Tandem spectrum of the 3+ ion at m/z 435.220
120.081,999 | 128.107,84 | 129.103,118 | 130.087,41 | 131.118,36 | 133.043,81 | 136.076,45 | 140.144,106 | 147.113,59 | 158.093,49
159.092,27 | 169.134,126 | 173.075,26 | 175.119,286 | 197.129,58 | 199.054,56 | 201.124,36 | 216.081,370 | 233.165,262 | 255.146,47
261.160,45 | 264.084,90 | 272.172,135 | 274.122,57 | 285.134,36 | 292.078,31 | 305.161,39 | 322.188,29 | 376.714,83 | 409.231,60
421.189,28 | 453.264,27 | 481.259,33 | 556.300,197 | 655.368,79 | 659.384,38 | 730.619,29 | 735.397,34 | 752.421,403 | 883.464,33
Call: FLC(cam)MPVFHPR [high, 99%]
Matched intensity: 74%
Bonds covered: 8 of 9
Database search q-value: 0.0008
Organism: Homo sapiens
Specificity: one end was not made by the enzyme
Assigned peaks:
- y(1), 175.12
- y(2), 272.17
- y(3), 409.23
- y(4), 556.30
- y(5), 655.37
- y(6), 752.42
- y(6)++, 376.71
- y(7), 883.46
- b(2), 261.16
- b(3), 421.19
- y(1)-NH3, 158.09
- y(2)-NH3, 255.15
- y(6)-NH3, 735.40
- a(2), 233.17
- PV-CO internal, 169.13
- PV internal, 197.13
- C(cam)M-CO internal, 264.08
- LC(cam) internal, 274.12
- FH internal, 285.13
- C(cam)M internal, 292.08
- PVFH internal, 481.26
- immonium F, 120.08
- immonium C(cam), 133.04

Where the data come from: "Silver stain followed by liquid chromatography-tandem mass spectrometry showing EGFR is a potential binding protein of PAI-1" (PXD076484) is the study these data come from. Sample species: Homo sapiens. Sample conditions: strain: Panc-1; material: pancreatic ductal adenocarcinoma cells; treatment: pull-down with bait Flag-PAI-1; extract: anti-Flag immunoprecipitate. Protease for the digest: trypsin. Spectra were acquired by HCD fragmentation; the instrument was Q Exactive Plus.